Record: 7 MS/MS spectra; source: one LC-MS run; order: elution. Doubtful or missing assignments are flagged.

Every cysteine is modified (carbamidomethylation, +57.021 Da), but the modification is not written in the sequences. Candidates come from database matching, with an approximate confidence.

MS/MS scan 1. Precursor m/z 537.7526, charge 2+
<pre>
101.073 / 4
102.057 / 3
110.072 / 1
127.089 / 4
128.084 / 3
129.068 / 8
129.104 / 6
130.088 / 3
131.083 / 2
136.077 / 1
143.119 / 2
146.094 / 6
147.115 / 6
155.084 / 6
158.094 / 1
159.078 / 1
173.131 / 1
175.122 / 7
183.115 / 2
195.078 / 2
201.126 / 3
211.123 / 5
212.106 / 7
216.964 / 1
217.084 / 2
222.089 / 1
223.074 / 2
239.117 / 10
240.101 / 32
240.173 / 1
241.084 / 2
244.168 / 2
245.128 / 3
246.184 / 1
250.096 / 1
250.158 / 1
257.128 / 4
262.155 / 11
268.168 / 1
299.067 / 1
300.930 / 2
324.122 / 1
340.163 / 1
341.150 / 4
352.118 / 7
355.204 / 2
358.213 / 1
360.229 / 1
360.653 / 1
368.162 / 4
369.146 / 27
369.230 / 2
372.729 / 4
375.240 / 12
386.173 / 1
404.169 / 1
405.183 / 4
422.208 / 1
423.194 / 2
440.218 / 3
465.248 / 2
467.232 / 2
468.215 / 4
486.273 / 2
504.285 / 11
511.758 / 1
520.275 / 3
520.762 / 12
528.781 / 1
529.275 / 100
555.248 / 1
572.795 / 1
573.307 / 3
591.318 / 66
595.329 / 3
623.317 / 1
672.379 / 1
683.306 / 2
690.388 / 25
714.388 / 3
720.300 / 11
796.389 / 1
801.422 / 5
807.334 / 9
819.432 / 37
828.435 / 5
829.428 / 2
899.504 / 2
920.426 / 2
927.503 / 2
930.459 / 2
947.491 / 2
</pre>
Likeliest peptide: GPISPCGACR [very weak, 30%]; else anything else [moderate, 70%]
Neutral mass: 1073.491 Da
Peaks accounted for: {"127.089": "a2", "155.084": "b2", "158.094": "y1-NH3", "175.122": "y1", "240.173": "a3", "250.158": "b3-H2O", "268.168": "b3", "355.204": "b4", "360.653": "y6++", "404.169": "y7++", "720.300": "y6", "807.334": "y7", "920.426": "y8"}

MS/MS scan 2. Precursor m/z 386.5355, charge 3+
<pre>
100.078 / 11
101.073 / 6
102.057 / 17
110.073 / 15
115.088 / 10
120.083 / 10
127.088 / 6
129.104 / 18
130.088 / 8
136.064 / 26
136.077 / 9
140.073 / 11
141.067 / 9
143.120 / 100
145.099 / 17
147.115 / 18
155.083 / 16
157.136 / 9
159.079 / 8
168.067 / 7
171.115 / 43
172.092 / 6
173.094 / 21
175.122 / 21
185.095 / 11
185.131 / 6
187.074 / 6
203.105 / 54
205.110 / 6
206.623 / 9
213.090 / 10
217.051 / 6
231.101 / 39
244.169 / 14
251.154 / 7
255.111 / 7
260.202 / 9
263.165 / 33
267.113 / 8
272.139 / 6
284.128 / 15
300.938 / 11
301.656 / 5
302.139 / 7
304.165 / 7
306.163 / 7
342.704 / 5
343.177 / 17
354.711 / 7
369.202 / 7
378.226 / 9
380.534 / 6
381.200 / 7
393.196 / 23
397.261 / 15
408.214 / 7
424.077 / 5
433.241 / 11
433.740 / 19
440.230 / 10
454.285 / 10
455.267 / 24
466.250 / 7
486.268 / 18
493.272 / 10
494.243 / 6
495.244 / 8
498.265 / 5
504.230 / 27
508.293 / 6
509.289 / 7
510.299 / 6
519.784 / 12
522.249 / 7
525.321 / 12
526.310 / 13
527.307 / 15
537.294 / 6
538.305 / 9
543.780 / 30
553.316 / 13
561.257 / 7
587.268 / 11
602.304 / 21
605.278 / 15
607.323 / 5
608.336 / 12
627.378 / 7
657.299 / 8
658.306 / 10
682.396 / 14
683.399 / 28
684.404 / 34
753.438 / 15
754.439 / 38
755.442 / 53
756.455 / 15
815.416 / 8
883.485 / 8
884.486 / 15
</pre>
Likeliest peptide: ADRPIT[Dehydrated]ESMR [weak, 60%]; else ADRPITE[Dehydrated]SMR [very weak, 25%]
The peaks do not settle the modification site.
Neutral mass: 1156.585 Da
Peaks accounted for, taking the likeliest candidate: {"102.057": "Imm-E", "159.079": "a2", "172.092": "b3++", "175.122": "y1", "187.074": "b2", "306.163": "y2", "343.177": "b3", "380.534": "p-H2O+++", "393.196": "y3", "408.214": "y7++", "440.230": "b4", "486.268": "y8++", "504.230": "y4-H2O", "525.321": "a5", "543.780": "y9++", "553.316": "b5", "587.268": "y5-H2O", "605.278": "y5", "815.416": "y7"}

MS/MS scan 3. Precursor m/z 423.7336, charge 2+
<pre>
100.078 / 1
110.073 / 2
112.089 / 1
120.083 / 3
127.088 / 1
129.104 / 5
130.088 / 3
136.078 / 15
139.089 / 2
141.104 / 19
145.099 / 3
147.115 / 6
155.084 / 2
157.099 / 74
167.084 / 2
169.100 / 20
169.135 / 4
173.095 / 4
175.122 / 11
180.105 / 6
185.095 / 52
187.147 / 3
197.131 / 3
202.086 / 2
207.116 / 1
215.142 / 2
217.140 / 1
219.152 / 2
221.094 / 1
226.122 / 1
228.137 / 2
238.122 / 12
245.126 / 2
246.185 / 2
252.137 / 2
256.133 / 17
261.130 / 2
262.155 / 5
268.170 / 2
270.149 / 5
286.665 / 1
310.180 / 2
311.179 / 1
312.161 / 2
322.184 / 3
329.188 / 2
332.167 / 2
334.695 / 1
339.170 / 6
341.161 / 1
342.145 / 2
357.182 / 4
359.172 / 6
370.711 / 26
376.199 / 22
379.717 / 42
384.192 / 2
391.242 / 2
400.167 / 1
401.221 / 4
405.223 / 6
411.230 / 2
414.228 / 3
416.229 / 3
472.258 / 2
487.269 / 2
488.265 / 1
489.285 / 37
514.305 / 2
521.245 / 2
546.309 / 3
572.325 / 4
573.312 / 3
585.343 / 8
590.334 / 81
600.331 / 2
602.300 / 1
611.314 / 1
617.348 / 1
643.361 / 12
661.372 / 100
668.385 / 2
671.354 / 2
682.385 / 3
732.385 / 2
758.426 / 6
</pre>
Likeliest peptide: YGTITYK with an M+1 precursor [moderate, 70%]; else anything else [very weak, 30%]
Neutral mass: 845.453 Da (M+1 peak)
Peaks accounted for: {"129.104": "y1-H2O", "130.088": "y1-NH3", "136.078": "Imm-Y", "147.115": "y1", "221.094": "b2", "310.180": "y2", "411.230": "y3", "414.228": "p-H2O++", "682.385": "y6"}

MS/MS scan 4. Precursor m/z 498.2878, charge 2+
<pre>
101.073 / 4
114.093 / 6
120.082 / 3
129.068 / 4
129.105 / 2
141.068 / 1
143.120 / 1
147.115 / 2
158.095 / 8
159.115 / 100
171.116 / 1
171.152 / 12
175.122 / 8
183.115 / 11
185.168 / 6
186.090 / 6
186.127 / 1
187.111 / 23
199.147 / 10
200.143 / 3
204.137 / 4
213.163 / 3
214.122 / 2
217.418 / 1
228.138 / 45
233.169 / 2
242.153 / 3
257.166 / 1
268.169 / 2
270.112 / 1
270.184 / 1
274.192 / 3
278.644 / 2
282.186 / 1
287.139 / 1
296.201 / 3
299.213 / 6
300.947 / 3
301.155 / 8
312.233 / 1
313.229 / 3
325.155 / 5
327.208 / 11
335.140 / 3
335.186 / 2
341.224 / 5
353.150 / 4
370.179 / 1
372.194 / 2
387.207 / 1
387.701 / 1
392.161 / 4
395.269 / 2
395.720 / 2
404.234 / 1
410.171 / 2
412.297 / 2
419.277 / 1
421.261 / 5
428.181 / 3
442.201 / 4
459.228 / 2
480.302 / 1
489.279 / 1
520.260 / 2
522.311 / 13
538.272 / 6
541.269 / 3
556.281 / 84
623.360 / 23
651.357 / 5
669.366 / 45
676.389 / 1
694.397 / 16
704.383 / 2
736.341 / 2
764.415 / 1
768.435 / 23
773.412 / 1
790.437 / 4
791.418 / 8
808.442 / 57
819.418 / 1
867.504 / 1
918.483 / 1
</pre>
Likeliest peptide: GAVVLPN[Ammonia-loss]GTGK [moderate, 70%]; else anything else [very weak, 30%]
Neutral mass: 994.561 Da
Peaks accounted for: {"101.073": "a2", "129.068": "b2", "129.105": "y1-H2O", "143.120": "int. AV-CO", "147.115": "y1", "171.116": "int. AV", "171.152": "int. VV-CO", "185.168": "int. VL-CO", "186.127": "y2-H2O", "187.111": "y2-NH3", "199.147": "int. VV", "200.143": "a3", "204.137": "y2", "213.163": "int. VL", "228.138": "b3", "270.184": "int. AVV", "278.644": "y6++", "299.213": "a4", "312.233": "int. VVL", "327.208": "b4", "335.186": "y7++", "353.150": "int. PN[Ammonia-loss]GT", "410.171": "int. PN[Ammonia-loss]GTG", "442.201": "y5-NH3", "459.228": "y5", "489.279": "p-H2O++", "538.272": "y6-H2O", "556.281": "y6", "651.357": "y7-H2O", "669.366": "y7", "768.435": "y8", "867.504": "y9"}

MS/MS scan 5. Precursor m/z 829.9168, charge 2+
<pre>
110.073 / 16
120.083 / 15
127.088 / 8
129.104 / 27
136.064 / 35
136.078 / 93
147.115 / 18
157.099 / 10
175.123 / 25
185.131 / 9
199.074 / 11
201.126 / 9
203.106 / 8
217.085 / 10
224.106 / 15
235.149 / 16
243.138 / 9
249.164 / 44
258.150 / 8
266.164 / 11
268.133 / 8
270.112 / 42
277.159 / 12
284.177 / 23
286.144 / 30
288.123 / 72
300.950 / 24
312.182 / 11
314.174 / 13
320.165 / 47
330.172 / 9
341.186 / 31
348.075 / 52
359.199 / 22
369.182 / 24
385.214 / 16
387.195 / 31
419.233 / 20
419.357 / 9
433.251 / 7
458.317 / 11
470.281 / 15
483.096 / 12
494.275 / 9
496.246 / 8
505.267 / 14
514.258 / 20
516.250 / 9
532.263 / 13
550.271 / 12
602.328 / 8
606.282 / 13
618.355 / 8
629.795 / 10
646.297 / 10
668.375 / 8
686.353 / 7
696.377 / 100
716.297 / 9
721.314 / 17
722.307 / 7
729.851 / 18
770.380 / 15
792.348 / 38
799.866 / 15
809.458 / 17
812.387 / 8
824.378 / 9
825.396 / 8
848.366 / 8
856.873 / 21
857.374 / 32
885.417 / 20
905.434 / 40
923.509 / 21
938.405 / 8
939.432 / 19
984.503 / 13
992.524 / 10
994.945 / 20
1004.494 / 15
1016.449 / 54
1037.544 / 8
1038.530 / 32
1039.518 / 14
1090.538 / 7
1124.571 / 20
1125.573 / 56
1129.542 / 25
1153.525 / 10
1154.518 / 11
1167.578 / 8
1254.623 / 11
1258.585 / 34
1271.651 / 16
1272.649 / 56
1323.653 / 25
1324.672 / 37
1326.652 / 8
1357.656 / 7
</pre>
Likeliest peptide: ESAVFSN[Deamidated]NIPESVHK [strong, 95%]
Backbone bonds with an ion: 11 of 14
Neutral mass: 1657.819 Da
Peaks accounted for: {"110.073": "Imm-H", "120.083": "Imm-F", "129.104": "y1-H2O", "147.115": "y1", "199.074": "b2-H2O", "217.085": "b2", "258.150": "int. SAV", "266.164": "y2-H2O", "270.112": "b3-H2O", "284.177": "y2", "288.123": "b3", "359.199": "a4", "369.182": "b4-H2O", "387.195": "b4", "470.281": "y4", "516.250": "b5-H2O", "550.271": "int. PESVH", "686.353": "y12++", "696.377": "y6", "809.458": "y7", "923.509": "y8", "1038.530": "y9", "1125.573": "y10", "1254.623": "y11-H2O", "1258.585": "b12-H2O", "1272.649": "y11", "1357.656": "b13-H2O"}

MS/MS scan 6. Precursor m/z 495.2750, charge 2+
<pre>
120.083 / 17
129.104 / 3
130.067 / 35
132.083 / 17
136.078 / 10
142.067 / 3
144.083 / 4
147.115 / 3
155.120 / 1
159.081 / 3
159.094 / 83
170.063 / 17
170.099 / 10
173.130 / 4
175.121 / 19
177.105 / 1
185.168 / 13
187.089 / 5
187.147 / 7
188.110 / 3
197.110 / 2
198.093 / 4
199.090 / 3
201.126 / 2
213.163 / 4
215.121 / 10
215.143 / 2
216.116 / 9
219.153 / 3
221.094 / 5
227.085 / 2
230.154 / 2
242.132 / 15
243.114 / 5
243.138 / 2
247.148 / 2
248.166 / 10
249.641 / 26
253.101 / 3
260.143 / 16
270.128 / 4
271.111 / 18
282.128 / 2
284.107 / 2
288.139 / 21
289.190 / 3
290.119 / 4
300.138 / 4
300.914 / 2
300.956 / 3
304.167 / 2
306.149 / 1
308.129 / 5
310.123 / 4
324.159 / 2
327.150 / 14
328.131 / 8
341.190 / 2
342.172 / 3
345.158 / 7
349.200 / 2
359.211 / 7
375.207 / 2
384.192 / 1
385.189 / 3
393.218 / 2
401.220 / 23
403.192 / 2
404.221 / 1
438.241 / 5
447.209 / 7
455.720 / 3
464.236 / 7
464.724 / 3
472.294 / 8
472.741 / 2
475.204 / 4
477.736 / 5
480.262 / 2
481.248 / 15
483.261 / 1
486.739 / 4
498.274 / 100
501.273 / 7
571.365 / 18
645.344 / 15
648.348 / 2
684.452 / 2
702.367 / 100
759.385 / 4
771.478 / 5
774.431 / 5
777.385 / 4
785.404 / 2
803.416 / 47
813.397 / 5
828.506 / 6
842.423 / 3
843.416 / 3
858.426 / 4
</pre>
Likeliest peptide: VIEFPN[Deamidated]AAK [moderate, 80%]; else anything else [very weak, 20%]
Neutral mass: 988.535 Da
Peaks accounted for: {"120.083": "Imm-F", "129.104": "y1-H2O", "147.115": "y1", "185.168": "a2", "201.126": "y2-NH3", "213.163": "b2", "289.190": "y3", "404.221": "y4", "501.273": "y5", "648.348": "y6", "759.385": "y7-H2O", "777.385": "y7"}

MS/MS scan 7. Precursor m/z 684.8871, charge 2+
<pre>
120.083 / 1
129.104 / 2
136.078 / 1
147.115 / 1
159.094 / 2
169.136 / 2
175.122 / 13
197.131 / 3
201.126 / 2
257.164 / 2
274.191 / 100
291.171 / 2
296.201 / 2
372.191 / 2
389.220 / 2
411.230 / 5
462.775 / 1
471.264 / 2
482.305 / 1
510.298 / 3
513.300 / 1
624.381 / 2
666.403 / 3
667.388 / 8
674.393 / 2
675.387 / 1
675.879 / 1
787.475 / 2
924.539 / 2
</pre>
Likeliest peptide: VGWTHLAVNVGSK with an M+1 precursor [strong, 90%]
Backbone bonds with an ion: 6 of 12
Neutral mass: 1367.760 Da (M+1 peak)
Peaks accounted for: {"129.104": "a2", "147.115": "y1", "159.094": "Imm-W", "291.171": "y3", "462.775": "y9++", "513.300": "y10++", "674.393": "y7", "787.475": "y8", "924.539": "y9"}

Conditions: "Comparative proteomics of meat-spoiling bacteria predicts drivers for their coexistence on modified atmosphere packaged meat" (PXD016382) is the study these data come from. The sample: material: bacterial cells; medium: meat simulation medium; time: exponential growth phase. Peptides were produced with trypsin as the protease. Spectra were acquired by HCD fragmentation; the instrument was Q Exactive HF-X.